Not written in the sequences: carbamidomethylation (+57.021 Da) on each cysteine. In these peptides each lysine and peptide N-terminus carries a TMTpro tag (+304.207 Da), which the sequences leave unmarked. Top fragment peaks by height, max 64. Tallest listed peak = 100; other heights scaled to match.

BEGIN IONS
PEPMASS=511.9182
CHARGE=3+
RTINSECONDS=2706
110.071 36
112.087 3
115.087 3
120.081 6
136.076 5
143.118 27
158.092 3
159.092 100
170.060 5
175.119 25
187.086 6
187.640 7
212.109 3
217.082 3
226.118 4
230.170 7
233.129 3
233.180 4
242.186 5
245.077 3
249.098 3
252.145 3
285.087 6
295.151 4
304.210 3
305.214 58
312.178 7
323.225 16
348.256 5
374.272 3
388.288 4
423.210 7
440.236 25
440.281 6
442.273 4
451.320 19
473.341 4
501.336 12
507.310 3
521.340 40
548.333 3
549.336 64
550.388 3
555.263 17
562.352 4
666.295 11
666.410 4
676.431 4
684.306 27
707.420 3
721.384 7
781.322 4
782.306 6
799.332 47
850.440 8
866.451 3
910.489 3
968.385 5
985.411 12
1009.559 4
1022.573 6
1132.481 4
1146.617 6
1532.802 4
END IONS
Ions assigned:
* 175.119 = y1
* 312.178 = y2
* 440.236 = y3
* 555.263 = y4
* 684.306 = y5
* 799.332 = y6
* 985.411 = y7
* 1132.481 = y8
* 549.336 = b2
* 850.440 = b4
* 158.092 = y1-NH3
* 295.151 = y2-NH3
* 423.210 = y3-NH3
* 212.109 = y3-NH3(2+)
* 666.295 = y5-H2O
* 781.322 = y6-H2O
* 782.306 = y6-NH3
* 968.385 = y7-NH3
* 374.272 = a1
* 521.340 = a2
* 707.420 = a3
* 217.082 = DE-CO internal
* 245.077 = DE internal
* 110.071 = immonium H
* 112.087 = immonium R-NH3
* 120.081 = immonium F
* 159.092 = immonium W
* 305.214 = whole tag
Putative peptide: PFWDEDQHR (confidence 99%)
Modified residues: only the fixed ones; Error: -0.3 ppm; Backbone bonds with an ion: 8 of 8; Observed mass: 1532.733 Da

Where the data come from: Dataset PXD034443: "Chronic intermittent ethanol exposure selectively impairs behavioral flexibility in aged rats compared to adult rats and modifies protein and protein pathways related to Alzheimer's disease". The sample originates from Rattus norvegicus. Sample details: material: hippocampus; time: aged (70 weeks old at start); tmt mix: ethanol gavage and water gavage rats; fraction: 21. Proteolysis was carried out with trypsin. Source instrument: Q Exactive HF.